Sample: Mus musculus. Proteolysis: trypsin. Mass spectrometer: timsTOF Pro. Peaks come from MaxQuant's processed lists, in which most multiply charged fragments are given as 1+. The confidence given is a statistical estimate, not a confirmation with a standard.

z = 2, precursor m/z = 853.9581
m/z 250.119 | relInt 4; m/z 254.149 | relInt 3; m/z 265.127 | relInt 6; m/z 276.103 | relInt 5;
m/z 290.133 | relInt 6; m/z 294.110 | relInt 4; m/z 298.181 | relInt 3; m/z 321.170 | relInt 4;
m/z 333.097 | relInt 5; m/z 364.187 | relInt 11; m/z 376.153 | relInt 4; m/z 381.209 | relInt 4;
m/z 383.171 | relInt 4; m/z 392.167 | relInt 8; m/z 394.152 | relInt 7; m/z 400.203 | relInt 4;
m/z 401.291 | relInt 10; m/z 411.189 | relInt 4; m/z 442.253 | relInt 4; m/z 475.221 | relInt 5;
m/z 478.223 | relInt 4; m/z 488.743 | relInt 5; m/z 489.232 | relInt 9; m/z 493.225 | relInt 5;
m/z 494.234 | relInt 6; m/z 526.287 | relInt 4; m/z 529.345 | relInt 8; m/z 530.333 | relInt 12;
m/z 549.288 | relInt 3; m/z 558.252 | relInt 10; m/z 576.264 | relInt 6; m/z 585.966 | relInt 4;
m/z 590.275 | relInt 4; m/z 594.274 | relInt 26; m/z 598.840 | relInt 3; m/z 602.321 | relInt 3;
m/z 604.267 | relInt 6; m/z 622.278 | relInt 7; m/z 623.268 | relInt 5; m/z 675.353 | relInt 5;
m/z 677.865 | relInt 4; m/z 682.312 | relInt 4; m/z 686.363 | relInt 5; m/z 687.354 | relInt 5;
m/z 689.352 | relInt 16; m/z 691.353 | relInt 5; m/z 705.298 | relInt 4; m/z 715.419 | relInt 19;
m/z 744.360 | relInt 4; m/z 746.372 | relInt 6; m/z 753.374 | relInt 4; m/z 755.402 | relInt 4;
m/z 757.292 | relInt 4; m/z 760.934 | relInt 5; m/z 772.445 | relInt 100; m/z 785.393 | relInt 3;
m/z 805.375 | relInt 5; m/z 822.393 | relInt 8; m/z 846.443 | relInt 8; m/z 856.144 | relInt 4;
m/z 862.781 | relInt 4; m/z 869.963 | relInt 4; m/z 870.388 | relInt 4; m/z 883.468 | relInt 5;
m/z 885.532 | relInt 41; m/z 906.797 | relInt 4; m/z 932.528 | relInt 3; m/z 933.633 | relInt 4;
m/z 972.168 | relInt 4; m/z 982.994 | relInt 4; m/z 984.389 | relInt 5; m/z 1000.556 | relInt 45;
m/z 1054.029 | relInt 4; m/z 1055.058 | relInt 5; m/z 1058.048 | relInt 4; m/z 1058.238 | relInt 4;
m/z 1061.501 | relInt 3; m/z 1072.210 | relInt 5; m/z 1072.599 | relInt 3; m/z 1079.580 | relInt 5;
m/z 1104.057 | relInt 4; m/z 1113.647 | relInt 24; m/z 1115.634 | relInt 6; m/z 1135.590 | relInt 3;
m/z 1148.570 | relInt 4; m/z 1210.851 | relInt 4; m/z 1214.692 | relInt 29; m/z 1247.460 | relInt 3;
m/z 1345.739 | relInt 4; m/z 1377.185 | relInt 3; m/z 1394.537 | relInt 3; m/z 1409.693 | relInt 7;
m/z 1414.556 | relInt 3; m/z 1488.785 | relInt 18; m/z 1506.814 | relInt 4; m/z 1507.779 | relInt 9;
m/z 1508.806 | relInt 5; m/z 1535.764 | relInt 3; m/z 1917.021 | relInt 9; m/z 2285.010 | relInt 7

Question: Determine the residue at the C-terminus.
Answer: Arginine, i.e. R.

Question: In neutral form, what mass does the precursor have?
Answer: Neutral mass: 1705.902 Da; formula: (m/z − 1.00728) × 2.

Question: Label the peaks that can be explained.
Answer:
| m/z | ion |
|---|---|
| 401.291 | y3 |
| 529.345 | y4 |
| 715.419 | y5 |
| 772.445 | y6 |
| 885.532 | y7 |
| 1000.556 | y8 |
| 1113.647 | y9 |
| 1214.692 | y10 |
| 1506.814 | y12 |
| 364.187 | b3 |
| 493.225 | b4 |
| 594.274 | b5 |
| 822.393 | b7 |
| 598.840 | y10-H2O++ |
| 1488.785 | y12-H2O |
| 475.221 | b4-H2O |
| 576.264 | b5-H2O |
| 689.352 | b6-H2O |

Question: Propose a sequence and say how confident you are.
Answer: TVYETLDIGWQLLR
Probability: 0.99
Runners-up: none

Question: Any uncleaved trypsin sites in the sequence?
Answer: No.

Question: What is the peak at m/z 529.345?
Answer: The peak at m/z 529.345 is y4: the last 4 residues (QLLR), charge 1+.